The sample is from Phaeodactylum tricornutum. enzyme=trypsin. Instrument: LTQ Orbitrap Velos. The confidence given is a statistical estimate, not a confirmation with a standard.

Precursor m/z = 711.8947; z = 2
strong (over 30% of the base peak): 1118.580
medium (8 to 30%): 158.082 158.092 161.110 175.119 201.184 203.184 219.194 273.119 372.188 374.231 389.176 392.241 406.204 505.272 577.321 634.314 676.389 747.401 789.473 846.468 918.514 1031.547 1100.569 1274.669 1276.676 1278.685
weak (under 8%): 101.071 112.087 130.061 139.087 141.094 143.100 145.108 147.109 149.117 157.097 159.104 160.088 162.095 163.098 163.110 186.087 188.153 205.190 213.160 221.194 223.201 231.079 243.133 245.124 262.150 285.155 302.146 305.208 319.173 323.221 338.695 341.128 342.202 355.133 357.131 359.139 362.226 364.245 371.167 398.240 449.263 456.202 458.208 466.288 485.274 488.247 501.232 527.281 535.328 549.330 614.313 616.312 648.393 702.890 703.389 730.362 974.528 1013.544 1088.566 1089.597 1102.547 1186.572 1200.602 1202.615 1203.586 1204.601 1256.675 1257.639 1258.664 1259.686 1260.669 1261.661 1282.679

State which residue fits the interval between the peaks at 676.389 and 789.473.
Delta = 113.084; match: leucine or isoleucine (L/I) (residue mass 113.084).

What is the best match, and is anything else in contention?
1. [+304.2054]-SGQVLEVSGSR (0.99)

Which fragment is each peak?
immonium Q (101.07), immonium R-NH3 (112.09), y1-NH3 (158.09), y1 (175.12), y2-NH3 (245.12), y2 (262.15), int(GQV) (285.16), y3-NH3 (302.15), y3 (319.17), int(VLE) (342.20), a1 (364.25), y4-NH3 (389.18), b1 (392.24), int(GQVL) (398.24), y4 (406.20), b2 (449.26), y5-NH3 (488.25), y5 (505.27), a3 (549.33), b3 (577.32), y6-H2O (616.31), y6 (634.31), a4 (648.39), b4 (676.39), precursor-H2O^2 (702.89), precursor-NH3^2 (703.39), y7-NH3 (730.36), y7 (747.40), b5 (789.47), y8 (846.47), b6 (918.51), y9 (974.53), y10-H2O (1013.54), y10 (1031.55)

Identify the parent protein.
Vacuolar proton pump subunit B (PHATRDRAFT_24978, B7FQQ8), residues 69 to 79.

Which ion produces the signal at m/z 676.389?
Ion b4 is the peak at m/z 676.389: the first 4 residues (SGQV), charge 1+.